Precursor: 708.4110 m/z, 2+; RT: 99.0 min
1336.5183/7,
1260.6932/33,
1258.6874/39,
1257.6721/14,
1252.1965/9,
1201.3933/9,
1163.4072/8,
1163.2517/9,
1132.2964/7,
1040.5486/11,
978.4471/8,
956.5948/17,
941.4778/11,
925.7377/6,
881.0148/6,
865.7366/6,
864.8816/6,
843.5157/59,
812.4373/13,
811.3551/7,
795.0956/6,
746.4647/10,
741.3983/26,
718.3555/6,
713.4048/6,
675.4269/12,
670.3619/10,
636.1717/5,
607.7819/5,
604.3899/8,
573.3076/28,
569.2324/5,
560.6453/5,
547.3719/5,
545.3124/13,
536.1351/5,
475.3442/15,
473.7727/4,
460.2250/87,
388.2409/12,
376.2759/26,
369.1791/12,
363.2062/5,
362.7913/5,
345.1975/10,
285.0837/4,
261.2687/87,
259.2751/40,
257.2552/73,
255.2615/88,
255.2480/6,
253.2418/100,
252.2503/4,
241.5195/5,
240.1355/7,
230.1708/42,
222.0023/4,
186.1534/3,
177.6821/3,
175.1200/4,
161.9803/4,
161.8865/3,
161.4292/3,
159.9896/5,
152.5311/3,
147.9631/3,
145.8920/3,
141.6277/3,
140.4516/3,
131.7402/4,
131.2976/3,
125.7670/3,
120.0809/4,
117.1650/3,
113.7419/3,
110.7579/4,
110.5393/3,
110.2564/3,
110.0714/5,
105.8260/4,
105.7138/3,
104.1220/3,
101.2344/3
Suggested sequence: (tmt)-DDLPAAEVK(tmt) (0.99)
PTMs: a TMT 6/10/11-plex tag on the N-terminus and a TMT 6/10/11-plex tag on K9
Molecular formula: C57[13C]8H108N12[15N]2O20
Intensity explained: 36%
Bond coverage: 8 of 8
Neutral mass: 1414.807 Da
Stretches of unproven order: none
Explained peaks:
| m/z | ion |
|---|---|
| 230.1708 | cleaved tag |
| 240.1355 | internal PAA |
| 345.1975 | b1 |
| 369.1791 | internal PAAE |
| 376.2759 | y1 |
| 460.2250 | b2 |
| 475.3442 | y2 |
| 545.3124 | a3 |
| 573.3076 | b3 |
| 604.3899 | y3 |
| 670.3619 | b4 |
| 675.4269 | y4 |
| 713.4048 | a5 |
| 741.3983 | b5 |
| 746.4647 | y5 |
| 812.4373 | b6 |
| 843.5157 | y6 |
| 941.4778 | b7 |
| 956.5948 | y7 |
| 1040.5486 | b8 |

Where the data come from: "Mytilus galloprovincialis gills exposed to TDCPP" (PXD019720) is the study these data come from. The specimen is from Mytilus galloprovincialis. Conditions of this sample: run type: fraction series; material: gills; mixed conditions: control, solvent control (acetone) and TDCPP 10 µg/L at 7 and 28 days; extract: high pH reversed-phase peptide fraction; fraction: fraction 1. Protease: trypsin. Measured on LTQ Orbitrap Elite.